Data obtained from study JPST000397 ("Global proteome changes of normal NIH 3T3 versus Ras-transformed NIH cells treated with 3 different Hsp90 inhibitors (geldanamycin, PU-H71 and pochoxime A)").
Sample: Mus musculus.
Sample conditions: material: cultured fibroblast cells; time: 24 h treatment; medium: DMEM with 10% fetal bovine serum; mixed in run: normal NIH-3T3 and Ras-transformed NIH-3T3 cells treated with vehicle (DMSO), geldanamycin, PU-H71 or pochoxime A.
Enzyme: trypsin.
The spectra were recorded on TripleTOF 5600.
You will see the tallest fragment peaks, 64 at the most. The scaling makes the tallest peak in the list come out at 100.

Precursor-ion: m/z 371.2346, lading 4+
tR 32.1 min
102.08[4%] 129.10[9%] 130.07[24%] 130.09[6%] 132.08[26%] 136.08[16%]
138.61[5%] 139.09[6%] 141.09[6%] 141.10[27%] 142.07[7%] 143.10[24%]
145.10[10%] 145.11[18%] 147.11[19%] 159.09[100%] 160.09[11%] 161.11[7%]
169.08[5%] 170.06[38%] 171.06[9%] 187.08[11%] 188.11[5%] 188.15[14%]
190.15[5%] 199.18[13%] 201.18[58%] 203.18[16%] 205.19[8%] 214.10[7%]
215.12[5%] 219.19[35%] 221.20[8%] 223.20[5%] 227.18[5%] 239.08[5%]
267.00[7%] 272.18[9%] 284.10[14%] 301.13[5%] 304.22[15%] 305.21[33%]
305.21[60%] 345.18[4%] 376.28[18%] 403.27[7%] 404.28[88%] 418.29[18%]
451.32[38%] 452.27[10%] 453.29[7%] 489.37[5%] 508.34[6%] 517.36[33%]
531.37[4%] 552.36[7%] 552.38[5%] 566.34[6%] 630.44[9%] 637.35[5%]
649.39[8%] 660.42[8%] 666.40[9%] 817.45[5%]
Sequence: (itraq8)-VIIWNTK(itraq8), 0.99
Modifications: an iTRAQ 8-plex tag on the N-terminus and an iTRAQ 8-plex tag on K7 | Elemental formula: C56[13C]14H116N16[15N]2O16 | Monoisotopic mass: 1480.9227 Da | Precursor mass error: -9.0 ppm | Share of listed intensity explained: 34% | Bonds covered: 6 of 6 | Precursor neutral mass: 1480.909 Da | Order taken from the database: none
Explained peaks:
- 159.09: immonium W
- 305.21: intact tag
- 376.28: a1
- 404.28: b1
- 451.32: y1
- 489.37: a2
- 517.36: b2
- 552.36: y2
- 630.44: b3
- 649.39: y3-NH3
- 666.40: y3